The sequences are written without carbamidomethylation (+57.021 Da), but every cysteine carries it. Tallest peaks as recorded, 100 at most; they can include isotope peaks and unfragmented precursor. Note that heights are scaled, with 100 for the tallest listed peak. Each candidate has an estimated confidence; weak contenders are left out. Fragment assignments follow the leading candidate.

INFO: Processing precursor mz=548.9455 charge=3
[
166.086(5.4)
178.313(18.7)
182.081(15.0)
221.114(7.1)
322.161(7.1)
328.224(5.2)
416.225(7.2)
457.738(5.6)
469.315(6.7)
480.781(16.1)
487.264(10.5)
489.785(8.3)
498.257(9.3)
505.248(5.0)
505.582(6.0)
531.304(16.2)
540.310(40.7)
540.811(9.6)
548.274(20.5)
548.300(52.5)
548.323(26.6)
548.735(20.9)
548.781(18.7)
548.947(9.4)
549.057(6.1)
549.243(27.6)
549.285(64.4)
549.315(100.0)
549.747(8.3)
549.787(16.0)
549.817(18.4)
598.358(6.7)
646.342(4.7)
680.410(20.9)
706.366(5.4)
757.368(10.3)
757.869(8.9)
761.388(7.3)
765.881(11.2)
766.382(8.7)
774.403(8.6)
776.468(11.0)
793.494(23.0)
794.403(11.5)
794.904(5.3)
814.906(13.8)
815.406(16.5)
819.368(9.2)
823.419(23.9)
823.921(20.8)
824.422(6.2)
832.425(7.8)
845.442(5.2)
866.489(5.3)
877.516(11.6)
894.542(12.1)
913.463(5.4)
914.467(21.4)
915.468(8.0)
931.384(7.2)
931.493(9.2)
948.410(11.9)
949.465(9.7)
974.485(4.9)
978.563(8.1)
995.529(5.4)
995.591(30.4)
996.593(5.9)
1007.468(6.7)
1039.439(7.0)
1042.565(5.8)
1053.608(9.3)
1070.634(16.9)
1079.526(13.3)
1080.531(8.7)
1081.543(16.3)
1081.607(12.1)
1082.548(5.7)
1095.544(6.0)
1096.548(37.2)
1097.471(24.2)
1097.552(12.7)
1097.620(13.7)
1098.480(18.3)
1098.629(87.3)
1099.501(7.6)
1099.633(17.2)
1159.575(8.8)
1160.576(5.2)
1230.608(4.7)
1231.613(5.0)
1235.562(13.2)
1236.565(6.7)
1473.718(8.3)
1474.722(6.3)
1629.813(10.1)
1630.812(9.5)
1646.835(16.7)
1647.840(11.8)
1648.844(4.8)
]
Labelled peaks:
  328.224 y3
  416.225 c5
  487.264 c6
  548.947 precursor³⁺
  765.881 c15²⁺
  766.382 c15²⁺ M+1
  774.403 c8
  845.442 c9
  974.485 c10
  1159.575 z10
  1160.576 z10+H
  1230.608 z11
  1231.613 z11+H
  1235.562 c12
  1236.565 c12 M+1
  1473.718 z14+H
  1474.722 z14+H M+1
What it could be:
  VGQGGARMAETCVPVL - 90%
Theoretical neutral mass: 1643.8123 Da
Precursor error: +1.4 ppm
Intensity explained: 9%
Backbone bonds with an ion: 8 of 15
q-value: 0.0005
From protein: Uromodulin (UMOD, P07911)
Species: Homo sapiens

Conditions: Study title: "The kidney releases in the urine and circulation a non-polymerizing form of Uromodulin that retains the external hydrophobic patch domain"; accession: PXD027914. Sample from Homo sapiens. Conditions of this sample: method: Orbitrap Fusion Lumos, chymotrypsin digest, EThcD. Protease for the digest: chymotrypsin. Dissociation method: EThcD.